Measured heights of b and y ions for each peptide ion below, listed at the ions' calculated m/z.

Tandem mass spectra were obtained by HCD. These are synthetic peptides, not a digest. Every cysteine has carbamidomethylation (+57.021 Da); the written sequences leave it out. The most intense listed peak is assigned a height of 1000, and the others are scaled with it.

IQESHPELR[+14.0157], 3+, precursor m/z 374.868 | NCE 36
mz:189.135 int:260 [y1]
mz:242.150 int:20 [b2]
mz:264.661 int:70 [y4²⁺]
mz:302.219 int:510 [y2]
mz:333.190 int:60 [y5²⁺]
mz:376.706 int:10 [y6²⁺]
mz:431.261 int:120 [y3]
mz:528.314 int:1000 [y4]
mz:665.373 int:60 [y5]
mz:752.405 int:80 [y6]
mz:881.448 int:10 [y7]

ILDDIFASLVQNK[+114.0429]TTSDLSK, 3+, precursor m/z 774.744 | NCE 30
mz:147.113 int:120 [y1]
mz:227.175 int:840 [b2]
mz:234.145 int:330 [y2]
mz:342.202 int:250 [b3]
mz:347.229 int:180 [y3]
mz:457.229 int:730 [b4]
mz:462.256 int:130 [y4]
mz:497.264 int:40 [y8²⁺]
mz:549.288 int:220 [y5]
mz:554.286 int:60 [y9²⁺]
mz:570.313 int:130 [b5]
mz:618.315 int:130 [y10²⁺]
mz:650.336 int:360 [y6]
mz:667.849 int:230 [y11²⁺]
mz:717.382 int:100 [b6]
mz:724.391 int:150 [y12²⁺]
mz:751.383 int:560 [y7]
mz:767.907 int:430 [y13²⁺]
mz:786.425 int:40 [b13²⁺]
mz:803.426 int:440 [y14²⁺]
mz:875.451 int:90 [b8]
mz:876.960 int:1000 [y15²⁺]
mz:933.502 int:180 [y16²⁺]
mz:988.502 int:30 [b17²⁺]
mz:991.015 int:180 [y17²⁺]
mz:993.521 int:280 [y8]
mz:1048.529 int:920 [y18²⁺]
mz:1105.071 int:270 [y19²⁺]
mz:1107.564 int:550 [y9]
mz:1235.623 int:610 [y10]
mz:1334.691 int:490 [y11]
mz:1447.775 int:130 [y12]
mz:1534.807 int:190 [y13]
mz:1605.844 int:130 [y14]
mz:1752.913 int:50 [y15]

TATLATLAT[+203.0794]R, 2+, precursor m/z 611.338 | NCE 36
mz:173.092 int:650 [b2]
mz:175.119 int:290 [y1]
mz:274.140 int:400 [b3]
mz:387.224 int:90 [b4]
mz:458.261 int:90 [b5]
mz:479.246 int:60 [y2]
mz:550.283 int:200 [y3]
mz:559.309 int:60 [b6]
mz:663.367 int:220 [y4]
mz:672.393 int:10 [b7]
mz:743.430 int:10 [b8]
mz:764.415 int:710 [y5]
mz:835.452 int:1000 [y6]
mz:948.536 int:390 [y7]
mz:1049.584 int:260 [y8]

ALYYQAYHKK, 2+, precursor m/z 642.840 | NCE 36
mz:147.113 int:160 [y1]
mz:185.128 int:610 [b2]
mz:275.208 int:300 [y2]
mz:348.192 int:290 [b3]
mz:387.716 int:10 [y6²⁺]
mz:412.267 int:610 [y3]
mz:469.248 int:210 [y7²⁺]
mz:511.255 int:20 [b4]
mz:550.780 int:200 [y8²⁺]
mz:575.330 int:310 [y4]
mz:607.322 int:50 [y9²⁺]
mz:639.314 int:10 [b5]
mz:646.367 int:550 [y5]
mz:710.351 int:20 [b6]
mz:774.426 int:470 [y6]
mz:937.489 int:1000 [y7]
mz:1100.552 int:660 [y8]

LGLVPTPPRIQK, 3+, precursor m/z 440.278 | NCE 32
mz:147.113 int:30 [y1]
mz:171.113 int:580 [b2]
mz:284.197 int:270 [b3]
mz:369.735 int:1000 [y6²⁺]
mz:383.265 int:20 [b4]
mz:420.259 int:70 [y7²⁺]
mz:468.785 int:240 [y8²⁺]
mz:518.319 int:40 [y9²⁺]
mz:544.357 int:20 [y4]
mz:641.409 int:220 [y5]
mz:738.462 int:980 [y6]
mz:839.510 int:170 [y7]
mz:936.562 int:410 [y8]

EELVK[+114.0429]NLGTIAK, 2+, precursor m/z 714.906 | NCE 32
mz:147.113 int:150 [y1]
mz:218.150 int:320 [y2]
mz:259.092 int:640 [b2]
mz:331.234 int:110 [y3]
mz:372.177 int:380 [b3]
mz:432.282 int:90 [y4]
mz:471.245 int:30 [b4]
mz:479.788 int:170 [y8²⁺]
mz:489.303 int:360 [y5]
mz:529.322 int:250 [y9²⁺]
mz:585.864 int:210 [y10²⁺]
mz:602.387 int:240 [y6]
mz:650.385 int:10 [y11²⁺]
mz:713.383 int:40 [b5]
mz:716.430 int:720 [y7]
mz:958.568 int:1000 [y8]
mz:1057.636 int:380 [y9]
mz:1098.579 int:10 [b9]
mz:1170.720 int:150 [y10]
mz:1211.663 int:10 [b10]